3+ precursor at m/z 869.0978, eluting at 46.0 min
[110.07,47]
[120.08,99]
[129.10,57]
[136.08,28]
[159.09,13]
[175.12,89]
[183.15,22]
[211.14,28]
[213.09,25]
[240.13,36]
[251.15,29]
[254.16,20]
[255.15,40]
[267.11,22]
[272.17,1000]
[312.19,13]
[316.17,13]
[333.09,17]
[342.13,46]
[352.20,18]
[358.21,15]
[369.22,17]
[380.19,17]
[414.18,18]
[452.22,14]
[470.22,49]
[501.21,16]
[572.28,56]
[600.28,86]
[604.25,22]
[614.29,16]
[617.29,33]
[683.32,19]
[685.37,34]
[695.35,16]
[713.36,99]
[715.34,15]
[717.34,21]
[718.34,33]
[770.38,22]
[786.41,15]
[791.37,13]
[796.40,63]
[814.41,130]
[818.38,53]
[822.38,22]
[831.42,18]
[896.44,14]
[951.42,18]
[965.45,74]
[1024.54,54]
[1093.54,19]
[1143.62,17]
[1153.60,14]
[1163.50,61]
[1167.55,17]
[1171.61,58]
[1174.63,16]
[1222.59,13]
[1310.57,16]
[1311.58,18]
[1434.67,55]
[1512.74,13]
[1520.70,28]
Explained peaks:
175.12,y1+
272.17,y2+
604.25,y5+
717.34,y6+
818.38,y7+
965.45,y8+
1093.54,y9+
1222.59,y10+
1434.67,y12+
791.37,y13++
896.44,y15++
600.28,b5+
713.36,b6+
814.41,b7+
1024.54,b9+
1171.61,b10+
1512.74,b13+
1167.55,b20++
254.16,y2-H2O+
255.15,y2-NH3+
316.17,b3-H2O+
695.35,b6-H2O+
796.40,b7-H2O+
1153.60,b10-H2O+
572.28,a5+
685.37,a6+
786.41,a7+
1143.62,a10+
183.15,PL-CO internal
211.14,PL internal
213.09,PD internal
251.15,HL internal
267.11,EH internal
312.19,LTP internal
333.09,C(+57.02)GD internal
342.13,PDE internal
352.20,HLT internal
358.21,PLF internal
380.19,EHL internal
414.18,FEH internal
470.22,PDEK internal
501.21,SFEH internal
617.29,PDEKF internal
718.34,PDEKFT internal
110.07,immonium H
120.08,immonium F
Possible peptides: {"VSFEHLTPLFPDEKFTLC(+57.02)GDPR": "very high"}
Formula: C119H177N29O35S | Calculated monoisotopic mass: 2604.2683 Da | Mass error: +1.3 ppm | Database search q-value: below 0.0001 | Protein: Transcription termination factor Rho (rho, A0A2A6EF41) | Protein positions: 393-414 | Organism: Prevotella intermedia | Order not shown by the fragments: V1-H5, P8-L9, P11-D12, C18-D20

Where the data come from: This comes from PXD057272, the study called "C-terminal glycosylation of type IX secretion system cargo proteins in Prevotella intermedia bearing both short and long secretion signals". The biological material was derived from Prevotella intermedia ATCC 25611 = DSM 20706. Sample conditions: strain: ATCC 25611; medium: brain-heart infusion and tryptic soy broth with hemin, vitamin K and cysteine; time: 24 h growth. The protease used was trypsin. Instrument of acquisition: Orbitrap Fusion Lumos.